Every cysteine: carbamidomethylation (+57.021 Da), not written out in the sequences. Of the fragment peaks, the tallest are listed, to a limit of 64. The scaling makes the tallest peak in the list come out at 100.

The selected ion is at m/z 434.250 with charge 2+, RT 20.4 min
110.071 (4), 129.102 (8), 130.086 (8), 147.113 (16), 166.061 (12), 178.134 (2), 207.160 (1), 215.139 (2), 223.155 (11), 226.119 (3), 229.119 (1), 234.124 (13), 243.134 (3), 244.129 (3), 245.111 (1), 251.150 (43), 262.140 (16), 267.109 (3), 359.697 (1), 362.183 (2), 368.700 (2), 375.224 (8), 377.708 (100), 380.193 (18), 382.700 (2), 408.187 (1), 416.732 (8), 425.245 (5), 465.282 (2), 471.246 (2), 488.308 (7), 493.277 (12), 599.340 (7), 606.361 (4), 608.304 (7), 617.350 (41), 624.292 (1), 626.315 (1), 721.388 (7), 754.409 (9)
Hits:
* LHEIIDK (secure)
Mods: none; Elemental formula: C39H66N10O12; Matched intensity: 87%; Measured neutral mass: 866.485 Da; Stretches of unproven order: none
Marked peaks:
110.071 4 immonium H
129.102 8 y(1)-H2O
130.086 8 y(1)-NH3
147.113 16 y(1)
166.061 12 none
178.134 2 none
207.160 1 none
215.139 2 EI-CO internal
223.155 11 a(2)
226.119 3 none
229.119 1 ID internal
234.124 13 none
243.134 3 EI internal
244.129 3 y(2)-H2O
245.111 1 y(2)-NH3
251.150 43 b(2)
262.140 16 y(2)
267.109 3 HE internal
359.697 1 none
362.183 2 b(3)-H2O
368.700 2 y(6)-H2O++
375.224 8 y(3)
377.708 100 y(6)++
380.193 18 b(3)
382.700 2 none
408.187 1 none
416.732 8 none
425.245 5 precursor-H2O++
465.282 2 a(4)
471.246 2 EIID internal
488.308 7 y(4)
493.277 12 b(4)
599.340 7 y(5)-H2O
606.361 4 b(5)
608.304 7 none
617.350 41 y(5)
624.292 1 none
626.315 1 none
721.388 7 b(6)
754.409 9 y(6)

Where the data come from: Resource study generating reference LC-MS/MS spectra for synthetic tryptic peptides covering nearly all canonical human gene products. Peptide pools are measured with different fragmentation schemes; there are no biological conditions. The fragmentation method was HCD. Sample: chemically synthesised peptides.